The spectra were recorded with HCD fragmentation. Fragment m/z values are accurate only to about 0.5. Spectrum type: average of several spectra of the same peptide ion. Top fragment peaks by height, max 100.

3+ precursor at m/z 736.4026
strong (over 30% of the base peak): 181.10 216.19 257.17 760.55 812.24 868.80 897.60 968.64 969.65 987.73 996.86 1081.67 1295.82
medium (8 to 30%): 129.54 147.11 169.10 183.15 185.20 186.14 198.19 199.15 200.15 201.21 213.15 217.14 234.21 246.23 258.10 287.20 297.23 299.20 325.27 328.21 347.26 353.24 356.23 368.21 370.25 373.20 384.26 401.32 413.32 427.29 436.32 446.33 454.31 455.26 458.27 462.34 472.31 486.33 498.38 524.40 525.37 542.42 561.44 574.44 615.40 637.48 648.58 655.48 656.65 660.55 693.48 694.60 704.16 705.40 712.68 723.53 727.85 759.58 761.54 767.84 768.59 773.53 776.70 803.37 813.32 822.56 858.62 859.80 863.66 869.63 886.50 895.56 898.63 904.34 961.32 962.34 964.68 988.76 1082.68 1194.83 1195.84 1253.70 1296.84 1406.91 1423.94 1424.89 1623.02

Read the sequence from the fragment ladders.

With m/z 736.4026 and charge 3+, the precursor has a neutral mass of 2206.186 Da.

Reading from the C-terminal end, the y series starts at water plus a proton (19.018):
y1 147.11: +128.09 = K/Q
y2 246.23: +99.12 = V
y4 446.33: +200.10 = a mass that would fit A + E, or C + P, or L/I + S, or T + V
y5 574.44: +128.11 = K/Q
y6 760.55: +186.11 = W
y7 897.60: +137.05 = H
y8 968.64: +71.04 = A
y9 1081.67: +113.03 = L/I
y10 1194.83: +113.16 = L/I
y11 1295.82: +100.99 = T
y12 1423.94: +128.12 = K/Q
y14 1623.02: +199.08 = a mass that would fit A + K/Q
From the last y ion to the whole peptide (MH+): 584.17 = an unresolved gap

The b ladder begins at 1.007 (a proton) and is read from the N-terminus:
b2 216.19: +215.18 = a mass that would fit K/Q + S, or N + T
b3 287.20: +71.01 = A
b4 401.32: +114.12 = N
b5 472.31: +70.99 = A

b 472.31 plus y 1623.02 differs from the neutral mass plus two protons by 112.87 = L/I

Sequence with mass gaps: <gap 215.18>ANAL<gap 199.08>(K/Q)TLLAHW(K/Q)<gap 200.10>V(K/Q). L is written for L/I.

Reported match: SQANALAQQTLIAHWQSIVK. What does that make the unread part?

SQ accounts for the 215.18 gap (calc. 215.091).
AQ accounts for the 199.08 gap (calc. 199.096).
SI accounts for the 200.10 gap (calc. 200.116).
Calculated mass 2206.186 Da; observed 2206.186 Da.

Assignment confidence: secure, 99%
Labelled peaks: y1 at 147.11, y2 at 246.23, y4 at 446.33, y5 at 574.44, y6 at 760.55, y7 at 897.60, y8 at 968.64, y9 at 1081.67, y10 at 1194.83, y11 at 1295.82, y11^2 at 648.58, y12 at 1423.94, y12^2 at 712.68, y13^2 at 776.70, y14 at 1623.02, y14^2 at 812.24, y15^2 at 868.80, y16^2 at 904.34, y17^2 at 961.32, y18^2 at 996.86, b2 at 216.19, b3 at 287.20, b4 at 401.32, b5 at 472.31, y12-NH3 at 1406.91, y18-H2O^2 at 987.73, b2-H2O at 198.19, b2-NH3 at 199.15, b4-NH3 at 384.26, b5-H2O at 454.31, b5-NH3 at 455.26, b10-H2O^2 at 498.38, y6 13C at 761.54, y7 13C at 898.63, y8 13C at 969.65, y9 13C at 1082.68, y10 13C at 1195.84, y11 13C at 1296.84, y12 13C at 1424.89